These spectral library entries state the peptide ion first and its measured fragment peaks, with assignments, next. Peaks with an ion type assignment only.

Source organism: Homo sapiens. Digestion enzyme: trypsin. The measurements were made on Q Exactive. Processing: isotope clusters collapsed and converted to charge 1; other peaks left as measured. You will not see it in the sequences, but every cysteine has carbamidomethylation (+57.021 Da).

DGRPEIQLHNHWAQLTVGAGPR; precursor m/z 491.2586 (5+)
(175.119, 97) "y1"
(187.144, 65) "int LT-CO"
(197.128, 27) "int LT-H2O"
(215.138, 31) "int LT"
(255.144, 88) "y2-NH3"
(272.172, 88) "y2"
(312.167, 111) "y3-NH3"
(329.155, 31) "b3"
(329.193, 364) "y3"
(400.230, 147) "y4"
(440.225, 27) "y5-NH3"
(457.251, 721) "y5"
(495.243, 119) "b12³⁺"
(555.251, 61) "b5"
(556.320, 103) "y6"
(796.396, 30) "b7"
(1297.644, 338) "b11"
(1483.719, 129) "b12"
(1554.752, 618) "b13"
(1654.818, 163) "a14"
(1682.812, 999) "b14"
Confidence: high, 99%

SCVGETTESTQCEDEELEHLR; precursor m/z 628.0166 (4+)
(175.119, 347) "y1"
(187.071, 200) "int GE"
(220.075, 173) "a2"
(231.097, 149) "int ET"
(248.070, 793) "b2"
(262.085, 159) "int CE-CO"
(272.070, 149) "int CE-H2O"
(288.203, 231) "y2"
(290.079, 162) "int CE"
(347.139, 138) "b3"
(425.261, 390) "y3"
(554.305, 409) "y4"
(667.388, 372) "y5"
(720.317, 251) "y11-H2O²⁺"
(796.432, 207) "y6"
(925.471, 386) "y7"
(1040.500, 453) "y8"
(1169.544, 468) "y9"
(1329.574, 999) "y10"
(1440.613, 687) "y11-NH3"
(1645.710, 240) "y13"
Confidence: high, 99%